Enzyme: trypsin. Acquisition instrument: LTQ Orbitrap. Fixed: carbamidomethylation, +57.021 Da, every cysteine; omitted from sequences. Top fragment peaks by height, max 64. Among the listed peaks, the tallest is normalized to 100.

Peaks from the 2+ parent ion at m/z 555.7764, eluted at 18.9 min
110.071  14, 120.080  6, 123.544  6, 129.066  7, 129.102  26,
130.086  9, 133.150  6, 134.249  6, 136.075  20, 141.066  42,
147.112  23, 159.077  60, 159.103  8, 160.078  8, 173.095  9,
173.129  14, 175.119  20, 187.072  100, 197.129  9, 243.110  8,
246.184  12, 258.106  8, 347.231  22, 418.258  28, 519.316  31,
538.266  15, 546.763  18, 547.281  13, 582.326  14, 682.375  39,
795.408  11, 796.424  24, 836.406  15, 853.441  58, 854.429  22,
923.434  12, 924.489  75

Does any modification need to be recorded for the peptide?
No modifications to list.

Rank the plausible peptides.
#1 GEAGNYTATVK [99%]

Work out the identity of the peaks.
int AG at 129.066, y(1)-H2O at 129.102, y(1)-NH3 at 130.086, Imm-Y at 136.075, y(1) at 147.112, a(2) at 159.077, a(2) 13C at 160.078, b(2) at 187.072, int AGN at 243.110, y(2) at 246.184, b(3) at 258.106, y(3) at 347.231, y(4) at 418.258, y(5) at 519.316, precursor-H2O^2+ at 546.763, y(6) at 682.375, y(7) at 796.424, y(8)-NH3 at 836.406, y(8) at 853.441, y(9) at 924.489

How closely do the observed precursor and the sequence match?
The mass error is +2.6 ppm, as the calculated m/z is 555.7749.